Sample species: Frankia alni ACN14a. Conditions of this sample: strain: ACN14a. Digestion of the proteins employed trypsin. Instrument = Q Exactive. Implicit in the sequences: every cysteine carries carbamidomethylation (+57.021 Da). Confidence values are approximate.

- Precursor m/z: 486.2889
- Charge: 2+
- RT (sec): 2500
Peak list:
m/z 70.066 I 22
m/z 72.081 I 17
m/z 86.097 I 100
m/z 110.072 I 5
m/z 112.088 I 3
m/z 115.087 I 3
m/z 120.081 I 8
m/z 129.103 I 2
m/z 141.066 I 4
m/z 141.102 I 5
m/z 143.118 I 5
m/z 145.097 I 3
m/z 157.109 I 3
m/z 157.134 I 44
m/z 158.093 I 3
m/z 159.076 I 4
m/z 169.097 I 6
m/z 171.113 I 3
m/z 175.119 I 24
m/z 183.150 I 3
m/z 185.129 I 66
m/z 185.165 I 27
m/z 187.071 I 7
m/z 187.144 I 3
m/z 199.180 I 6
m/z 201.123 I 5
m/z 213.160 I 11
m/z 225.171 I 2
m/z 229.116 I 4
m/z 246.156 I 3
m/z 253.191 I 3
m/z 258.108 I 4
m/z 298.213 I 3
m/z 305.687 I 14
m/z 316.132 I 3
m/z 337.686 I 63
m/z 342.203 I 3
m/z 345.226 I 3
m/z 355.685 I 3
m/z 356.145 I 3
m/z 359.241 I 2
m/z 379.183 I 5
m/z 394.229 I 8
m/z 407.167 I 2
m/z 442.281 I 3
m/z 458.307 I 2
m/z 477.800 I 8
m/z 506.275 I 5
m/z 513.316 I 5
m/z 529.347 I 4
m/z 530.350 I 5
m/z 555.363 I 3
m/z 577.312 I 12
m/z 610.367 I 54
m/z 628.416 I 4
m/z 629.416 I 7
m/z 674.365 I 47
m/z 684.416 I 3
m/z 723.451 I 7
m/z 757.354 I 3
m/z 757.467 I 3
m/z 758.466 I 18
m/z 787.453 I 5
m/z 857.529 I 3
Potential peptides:
- ALLPAM[+15.9949]LAR, probability 99%
PTMs: oxidation on M6
Molecular formula: C43H78N12O11S
Mass error: -0.1 ppm
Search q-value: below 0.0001
Species: Frankia alni
Observed mass: 970.563 Da
Stretches of unproven order: A1-L2
Fragment assignments:
  70.07 immonium P
  86.10 immonium L/I
  112.09 immonium R-NH3
  141.10 internal PA-CO
  157.11 y1-H2O
  157.13 a2
  158.09 y1-NH3
  169.10 internal PA
  175.12 y1
  185.13 b2
  246.16 y2
  298.21 b3
  305.69 y6-CH4SO(2+)
  316.13 internal PAM[+15.9949]
  337.69 y6(2+)
  359.24 y3
  394.23 y7(2+)
  442.28 y4-CH4SO
  506.28 y4
  513.32 y5-CH4SO
  577.31 y5
  610.37 y6-CH4SO
  674.37 y6
  723.45 y7-CH4SO
  787.45 y7
Likely co-fragmented peptide: IVEVALVAR, charge 2, m/z 485.31; its peaks: b2 213.16, b3 342.20, y3 345.23, y4 458.31, y5 529.35, y6 628.42